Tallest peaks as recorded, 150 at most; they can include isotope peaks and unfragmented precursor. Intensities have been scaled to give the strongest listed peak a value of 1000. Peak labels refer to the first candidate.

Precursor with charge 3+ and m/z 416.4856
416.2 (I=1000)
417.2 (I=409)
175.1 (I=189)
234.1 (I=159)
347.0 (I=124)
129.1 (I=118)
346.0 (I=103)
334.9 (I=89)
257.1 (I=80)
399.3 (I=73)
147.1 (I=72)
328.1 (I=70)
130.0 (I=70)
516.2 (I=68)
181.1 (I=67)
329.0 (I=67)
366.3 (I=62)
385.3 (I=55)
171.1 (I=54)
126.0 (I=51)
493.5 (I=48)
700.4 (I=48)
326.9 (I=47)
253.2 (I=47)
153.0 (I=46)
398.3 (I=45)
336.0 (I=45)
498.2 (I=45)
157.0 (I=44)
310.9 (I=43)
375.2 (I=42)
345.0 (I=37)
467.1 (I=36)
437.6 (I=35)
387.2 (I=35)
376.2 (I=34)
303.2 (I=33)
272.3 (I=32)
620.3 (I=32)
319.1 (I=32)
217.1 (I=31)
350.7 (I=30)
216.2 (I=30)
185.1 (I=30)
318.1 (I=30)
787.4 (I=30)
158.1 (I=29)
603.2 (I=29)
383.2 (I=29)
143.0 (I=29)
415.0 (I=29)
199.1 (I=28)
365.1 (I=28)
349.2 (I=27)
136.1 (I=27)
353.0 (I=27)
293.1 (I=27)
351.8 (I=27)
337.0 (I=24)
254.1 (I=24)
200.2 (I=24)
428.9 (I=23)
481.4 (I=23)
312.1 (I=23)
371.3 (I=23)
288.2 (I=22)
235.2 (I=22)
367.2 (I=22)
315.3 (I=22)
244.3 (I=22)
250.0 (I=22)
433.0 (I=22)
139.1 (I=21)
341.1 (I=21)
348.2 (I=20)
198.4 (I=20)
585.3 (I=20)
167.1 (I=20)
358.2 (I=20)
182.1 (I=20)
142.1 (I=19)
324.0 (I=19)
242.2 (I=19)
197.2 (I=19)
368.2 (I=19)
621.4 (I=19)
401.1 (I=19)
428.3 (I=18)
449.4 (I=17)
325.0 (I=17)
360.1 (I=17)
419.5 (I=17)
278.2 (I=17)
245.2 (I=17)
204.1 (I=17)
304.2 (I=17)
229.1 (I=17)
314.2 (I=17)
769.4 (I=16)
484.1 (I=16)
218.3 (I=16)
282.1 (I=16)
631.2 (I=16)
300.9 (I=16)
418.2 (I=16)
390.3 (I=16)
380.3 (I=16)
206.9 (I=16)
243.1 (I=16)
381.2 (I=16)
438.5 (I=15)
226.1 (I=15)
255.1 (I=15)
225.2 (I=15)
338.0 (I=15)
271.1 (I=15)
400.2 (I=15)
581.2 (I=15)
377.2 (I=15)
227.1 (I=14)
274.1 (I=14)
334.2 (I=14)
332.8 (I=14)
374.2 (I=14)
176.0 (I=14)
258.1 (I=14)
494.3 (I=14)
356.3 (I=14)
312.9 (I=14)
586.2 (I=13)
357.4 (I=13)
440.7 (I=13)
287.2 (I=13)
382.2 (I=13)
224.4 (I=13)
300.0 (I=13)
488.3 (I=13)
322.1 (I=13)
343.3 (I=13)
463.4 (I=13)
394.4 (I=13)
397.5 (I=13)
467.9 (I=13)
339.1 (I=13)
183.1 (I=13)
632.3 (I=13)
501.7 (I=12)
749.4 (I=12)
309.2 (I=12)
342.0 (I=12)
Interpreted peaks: nothing assigned
Peptide matches: no peptide assigned
Measured neutral mass: 1246.435 Da

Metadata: The biological source of the sample is Mus musculus. The experiment used Orbitrap Fusion Lumos as its mass spectrometer. The fragment scans are low resolution (about ±0.5 m/z).